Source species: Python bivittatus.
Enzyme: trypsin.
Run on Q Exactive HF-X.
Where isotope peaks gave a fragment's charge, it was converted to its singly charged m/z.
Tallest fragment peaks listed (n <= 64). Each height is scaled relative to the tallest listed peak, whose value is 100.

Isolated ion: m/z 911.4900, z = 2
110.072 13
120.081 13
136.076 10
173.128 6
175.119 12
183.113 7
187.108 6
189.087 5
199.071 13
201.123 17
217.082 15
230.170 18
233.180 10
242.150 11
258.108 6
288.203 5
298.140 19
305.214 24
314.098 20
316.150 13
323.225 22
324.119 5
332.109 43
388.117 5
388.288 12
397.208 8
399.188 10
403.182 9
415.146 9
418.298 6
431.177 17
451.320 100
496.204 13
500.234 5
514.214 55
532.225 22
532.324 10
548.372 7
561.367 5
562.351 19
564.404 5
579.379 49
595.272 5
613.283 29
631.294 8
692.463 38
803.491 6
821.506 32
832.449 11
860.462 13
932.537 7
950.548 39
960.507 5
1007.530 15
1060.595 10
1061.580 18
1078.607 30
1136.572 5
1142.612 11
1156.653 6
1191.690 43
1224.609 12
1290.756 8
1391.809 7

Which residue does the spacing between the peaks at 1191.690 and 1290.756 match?
The gap is 99.066, which matches valine (V), residue mass 99.068.

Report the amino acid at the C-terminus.
Lysine (K).

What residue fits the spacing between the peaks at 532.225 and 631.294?
Here the gap is 99.069, a match for valine (V) with its residue mass of 99.068.

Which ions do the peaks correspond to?
451.320 is y1 +K[+304.2071], 579.379 is y2 +Q, 692.463 is y3 +L, 821.506 is y4 +E, 950.548 is y5 +E, 1078.607 is y6 +Q, 1191.690 is y7 +L, 1290.756 is y8 +V, 1391.809 is y9 +T, 217.082 is b2 +DT, 332.109 is b3 +D, 431.177 is b4 +V, 532.225 is b5 +T, 631.294 is b6 +V, 561.367 is y2-H2O, 562.351 is y2-NH3, 803.491 is y4-H2O, 932.537 is y5-H2O, 1060.595 is y6-H2O, 1061.580 is y6-NH3, 199.071 is b2-H2O, 314.098 is b3-H2O, 514.214 is b5-H2O, 613.283 is b6-H2O, 189.087 is a2, 403.182 is a4, 173.128 is int(VT-CO), 183.113 is int(VT-H2O), 201.123 is int(VT), 242.150 is int(LQ), 258.108 is int(QE), 298.140 is int(TDV-H2O), 316.150 is int(TDV), 500.234 is int(LQEE), 305.214 is intact tag

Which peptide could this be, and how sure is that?
DTDVTVLQEELQK[+304.2071], 99%

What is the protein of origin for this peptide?
Sarcolemmal membrane-associated protein (SLMAP, A0A9F2QB94), residues 617 to 629.

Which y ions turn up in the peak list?
y1, y2, y3, y4, y5, y6, y7, y8 and y9.

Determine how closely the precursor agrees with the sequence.
Computed m/z 911.4919, giving -2.1 ppm error.

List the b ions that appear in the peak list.
b2, b3, b4, b5 and b6.